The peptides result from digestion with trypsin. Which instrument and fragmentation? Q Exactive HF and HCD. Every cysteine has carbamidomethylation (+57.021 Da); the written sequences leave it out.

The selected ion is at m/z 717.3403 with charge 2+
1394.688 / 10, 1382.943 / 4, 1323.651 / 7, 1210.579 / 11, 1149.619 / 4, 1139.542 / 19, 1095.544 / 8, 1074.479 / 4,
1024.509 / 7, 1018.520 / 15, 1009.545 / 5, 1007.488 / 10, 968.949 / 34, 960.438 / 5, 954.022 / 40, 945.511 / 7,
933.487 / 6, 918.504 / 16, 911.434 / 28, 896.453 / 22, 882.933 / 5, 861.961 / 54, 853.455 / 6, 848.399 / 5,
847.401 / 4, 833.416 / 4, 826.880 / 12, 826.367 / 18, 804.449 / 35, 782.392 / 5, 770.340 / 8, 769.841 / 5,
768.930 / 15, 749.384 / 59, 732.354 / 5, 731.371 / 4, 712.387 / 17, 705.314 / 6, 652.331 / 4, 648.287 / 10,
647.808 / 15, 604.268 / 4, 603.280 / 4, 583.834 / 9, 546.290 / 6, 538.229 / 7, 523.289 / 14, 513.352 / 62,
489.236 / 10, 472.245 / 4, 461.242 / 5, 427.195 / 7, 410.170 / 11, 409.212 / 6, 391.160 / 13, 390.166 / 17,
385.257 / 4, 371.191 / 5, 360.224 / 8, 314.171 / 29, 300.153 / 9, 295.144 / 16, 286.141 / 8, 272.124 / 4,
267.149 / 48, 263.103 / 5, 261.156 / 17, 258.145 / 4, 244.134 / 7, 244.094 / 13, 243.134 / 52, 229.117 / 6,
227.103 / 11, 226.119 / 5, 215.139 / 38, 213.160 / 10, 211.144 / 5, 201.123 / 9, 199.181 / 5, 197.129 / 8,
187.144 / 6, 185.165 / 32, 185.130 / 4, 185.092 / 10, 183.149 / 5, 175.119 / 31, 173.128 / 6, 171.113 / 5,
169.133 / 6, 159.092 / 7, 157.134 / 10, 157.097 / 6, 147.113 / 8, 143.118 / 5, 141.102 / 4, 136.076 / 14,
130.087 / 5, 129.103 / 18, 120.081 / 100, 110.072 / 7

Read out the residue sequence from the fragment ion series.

The precursor m/z of 717.3403 at charge 2+ translates to a neutral mass of 1432.666 Da.

y ladder, read from the C-terminal end, beginning with water plus a proton (19.018):
y1 147.113: +128.095 = K
y2 261.156: +114.043 = N
y3 360.224: +99.068 = V
y4 523.289: +163.065 = Y
y5 652.331: +129.042 = E
y6 749.384: +97.053 = P
y7 896.453: +147.069 = F
y8 1024.509: +128.056 = Q
y9 1139.542: +115.033 = D
MH+ minus the last y ion: 294.13 = perhaps F + F

In the b series, reading runs from the N-terminus and begins at a proton (1.007):
b2 295.144: +294.137 = perhaps F + F
b3 410.170: +115.026 = D
b4 538.229: +128.059 = Q

Result: (294.137 Da)DQFPEYVNK, incomplete where a mass is shown.

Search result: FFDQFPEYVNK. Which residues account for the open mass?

294.137: FF, 294.137 by calculation
The whole peptide comes to 1432.666 Da, against 1432.666 measured.

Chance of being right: 0.99
Explained peaks: [(120.08, "immonium F"), (749.38, "y6+"), (267.15, "a2+"), (896.45, "y7+"), (1139.54, "y9+"), (129.10, "y1-H2O+"), (261.16, "y2+"), (390.17, "int(PEY)"), (295.14, "b2+"), (136.08, "immonium Y"), (523.29, "y4+"), (391.16, "int(FDQ)"), (410.17, "b3+"), (489.24, "int(PEYV)"), (1007.49, "y8-NH3+"), (360.22, "y3+"), (147.11, "y1+"), (538.23, "b4+"), (1024.51, "y8+"), (732.35, "y6-NH3+"), (130.09, "y1-NH3+"), (603.28, "int(PEYVN)"), (652.33, "y5+"), (731.37, "y6-H2O+")]